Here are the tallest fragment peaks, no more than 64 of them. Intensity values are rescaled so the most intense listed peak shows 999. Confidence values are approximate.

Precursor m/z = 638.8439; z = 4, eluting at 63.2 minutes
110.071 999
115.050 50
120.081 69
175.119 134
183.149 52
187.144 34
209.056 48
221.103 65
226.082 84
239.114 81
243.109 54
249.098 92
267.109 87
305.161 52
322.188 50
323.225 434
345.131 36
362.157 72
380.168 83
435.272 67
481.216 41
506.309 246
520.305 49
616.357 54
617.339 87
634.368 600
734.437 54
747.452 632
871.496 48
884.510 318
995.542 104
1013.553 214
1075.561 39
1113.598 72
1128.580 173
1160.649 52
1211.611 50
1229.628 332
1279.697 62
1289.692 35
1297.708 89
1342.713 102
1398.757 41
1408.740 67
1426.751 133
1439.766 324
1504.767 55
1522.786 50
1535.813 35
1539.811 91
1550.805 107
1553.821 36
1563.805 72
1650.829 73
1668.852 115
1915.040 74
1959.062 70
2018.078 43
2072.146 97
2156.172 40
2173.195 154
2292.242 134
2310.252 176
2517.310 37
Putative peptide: [TMTpro]-NQHTLSQPLTDEHLQALFR - firm
Modified residues: a TMTpro tag on the N-terminus; Formula: C106[13C]7H179N31[15N]2O34; Mass error: -0.1 ppm; Intensity explained: 66%; Cleavages seen: 12 of 18; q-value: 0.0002; Source protein: RCG25289 (Epm2aip1, A6I3J2); Residues: 568-586; Observed mass: 2551.346 Da
Peak identities:
m/z 110.071: imm H
m/z 120.081: imm F
m/z 175.119: y1
m/z 221.103: int HT-H2O
m/z 239.114: int HT
m/z 249.098: int EH-H2O
m/z 267.109: int EH
m/z 305.161: y2-NH3
m/z 322.188: y2
m/z 435.272: y3
m/z 506.309: y4
m/z 617.339: y5-NH3
m/z 634.368: y5
m/z 747.452: y6
m/z 884.510: y7
m/z 995.542: y8-H2O
m/z 1013.553: y8
m/z 1113.598: b7
m/z 1128.580: y9
m/z 1211.611: y10-H2O
m/z 1229.628: y10
m/z 1342.713: y11
m/z 1439.766: y12
m/z 1522.786: b11-NH3
m/z 1539.811: b11
m/z 1550.805: y13-NH3
m/z 1650.829: b12-H2O
m/z 1668.852: b12

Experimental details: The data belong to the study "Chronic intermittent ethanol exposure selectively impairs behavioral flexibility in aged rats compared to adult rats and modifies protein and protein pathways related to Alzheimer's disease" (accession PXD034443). The sample originates from Rattus norvegicus. Digestion: trypsin. Acquisition instrument: Q Exactive HF.